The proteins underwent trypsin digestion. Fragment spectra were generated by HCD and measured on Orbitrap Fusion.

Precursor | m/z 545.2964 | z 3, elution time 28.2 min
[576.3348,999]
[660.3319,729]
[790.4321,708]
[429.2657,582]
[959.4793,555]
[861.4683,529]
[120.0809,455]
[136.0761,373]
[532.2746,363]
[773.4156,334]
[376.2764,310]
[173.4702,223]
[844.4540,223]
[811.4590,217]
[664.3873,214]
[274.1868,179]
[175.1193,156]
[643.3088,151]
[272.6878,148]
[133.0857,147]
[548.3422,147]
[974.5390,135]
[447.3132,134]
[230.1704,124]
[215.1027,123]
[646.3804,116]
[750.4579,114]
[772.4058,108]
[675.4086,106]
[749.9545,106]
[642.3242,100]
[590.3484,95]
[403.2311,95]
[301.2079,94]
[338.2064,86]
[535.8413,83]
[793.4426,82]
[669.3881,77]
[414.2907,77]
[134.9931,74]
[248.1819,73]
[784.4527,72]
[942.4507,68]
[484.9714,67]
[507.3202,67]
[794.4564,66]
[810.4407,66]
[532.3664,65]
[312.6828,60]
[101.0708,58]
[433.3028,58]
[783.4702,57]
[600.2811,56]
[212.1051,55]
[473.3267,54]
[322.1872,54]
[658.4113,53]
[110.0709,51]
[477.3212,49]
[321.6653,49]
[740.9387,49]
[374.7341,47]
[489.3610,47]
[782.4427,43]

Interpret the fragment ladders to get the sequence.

Since the precursor at m/z 545.2964 has charge 3+, its neutral mass is 1632.867 Da.

The y series goes from the C-terminus, and its starting value is water plus a proton (19.018):
y1 175.1193: +156.1015 = R
y2 274.1868: +99.0675 = V
y3 403.2311: +129.0443 = E
y4 532.2746: +129.0435 = E
y5 660.3319: +128.0573 = Q
y6 773.4156: +113.0837 = L/I
y7 844.4540: +71.0384 = A
y8 959.4793: +115.0253 = D
Gap between the last y ion and the whole peptide (MH+): 674.40 = a gap that this step does not resolve

With a proton (1.007) as the starting point, the b ladder from the N-terminus reads:
b1 301.2079: +300.2006 = A with the terminal +229.16
b2 429.2657: +128.0578 = Q
b3 576.3348: +147.0691 = F
b4 675.4086: +99.0738 = V
b5 790.4321: +115.0235 = D
b6 861.4683: +71.0362 = A

It matches (+229.16)-AQFVDALQEEVR, which is 1632.867 Da by calculation. Note that the steps do not separate L from I.

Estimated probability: 99%
Explained peaks: 101.0708 (immonium Q) | 120.0809 (immonium F) | 175.1193 (y1) | 215.1027 (int(VD)) | 230.1704 (whole tag) | 274.1868 (y2) | 301.2079 (b1) | 321.6653 (y5-18^2) | 403.2311 (y3) | 429.2657 (b2) | 532.2746 (y4) | 548.3422 (a3) | 576.3348 (b3) | 642.3242 (y5-18) | 643.3088 (y5-17) | 660.3319 (y5) | 675.4086 (b4) | 773.4156 (y6) | 790.4321 (b5) | 844.4540 (y7) | 861.4683 (b6) | 942.4507 (y8-17) | 959.4793 (y8)